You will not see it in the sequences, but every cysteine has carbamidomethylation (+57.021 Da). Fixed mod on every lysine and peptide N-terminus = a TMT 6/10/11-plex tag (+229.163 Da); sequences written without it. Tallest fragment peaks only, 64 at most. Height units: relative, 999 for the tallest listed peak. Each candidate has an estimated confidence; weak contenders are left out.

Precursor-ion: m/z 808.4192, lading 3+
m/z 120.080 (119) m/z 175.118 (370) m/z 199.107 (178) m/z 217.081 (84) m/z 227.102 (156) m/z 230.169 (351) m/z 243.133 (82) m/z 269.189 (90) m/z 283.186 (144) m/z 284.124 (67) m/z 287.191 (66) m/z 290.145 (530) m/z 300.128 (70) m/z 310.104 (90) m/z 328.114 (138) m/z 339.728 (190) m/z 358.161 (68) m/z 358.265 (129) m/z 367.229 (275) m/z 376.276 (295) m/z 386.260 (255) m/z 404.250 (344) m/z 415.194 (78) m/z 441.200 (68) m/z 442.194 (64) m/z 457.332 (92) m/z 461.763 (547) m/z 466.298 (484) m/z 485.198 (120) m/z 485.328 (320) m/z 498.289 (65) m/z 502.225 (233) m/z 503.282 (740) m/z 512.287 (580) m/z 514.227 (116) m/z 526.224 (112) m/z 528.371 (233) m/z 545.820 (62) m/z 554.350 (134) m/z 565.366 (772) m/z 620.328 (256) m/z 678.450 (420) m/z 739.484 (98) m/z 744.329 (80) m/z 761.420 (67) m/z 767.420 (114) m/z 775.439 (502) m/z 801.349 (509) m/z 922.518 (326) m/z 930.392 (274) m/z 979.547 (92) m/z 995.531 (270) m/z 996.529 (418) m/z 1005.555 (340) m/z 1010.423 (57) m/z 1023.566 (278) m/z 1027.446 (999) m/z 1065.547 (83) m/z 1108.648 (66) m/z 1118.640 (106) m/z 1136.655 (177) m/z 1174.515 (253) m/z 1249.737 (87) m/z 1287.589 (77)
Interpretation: HVVLEDTLLFPEGGGQPDDR
Confidence in the match: 99%
Mods: only the fixed ones
Elemental formula: C104[13C]4H168N27[15N]O35
Precursor mass error: +1.1 ppm
Share of listed intensity explained: 73%
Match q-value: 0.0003
Stretches of unproven order: G14-Q16, P17-D18
Ions assigned: 120.080 is Imm-F | 175.118 is y1 | 199.107 is PE-CO internal | 217.081 is DT internal | 227.102 is PE internal | 230.169 is tag ion | 243.133 is LE internal | 283.186 is b3++ | 284.124 is PEG internal | 290.145 is y2 | 300.128 is GGGQ internal | 328.114 is PDD internal | 339.728 is b4++ | 358.161 is LED internal | 367.229 is b1 | 404.250 is b5++ | 461.763 is b6++ | 466.298 is b2 | 485.198 is y4-NH3 | 502.225 is y4 | 503.282 is b7-H2O++ | 512.287 is b7++ | 514.227 is y10++ | 526.224 is PEGGGQ internal | 565.366 is b3 | 678.450 is b4 | 744.329 is y7 | 801.349 is y8 | 922.518 is b6 | 930.392 is y9 | 1005.555 is b7-H2O | 1010.423 is y10-NH3 | 1023.566 is b7 | 1027.446 is y10 | 1118.640 is b8-H2O | 1136.655 is b8 | 1174.515 is y11 | 1249.737 is b9 | 1287.589 is y12

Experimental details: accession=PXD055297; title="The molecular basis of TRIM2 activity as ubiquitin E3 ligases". The study covers Homo sapiens and Mus musculus. Experimental condition: method: TMT isobaric labelling, high pH reversed-phase fractionation, nanoLC-MS/MS DDA; fraction: fraction 10. Digestion was done with trypsin. Note that fragmentation was by HCD.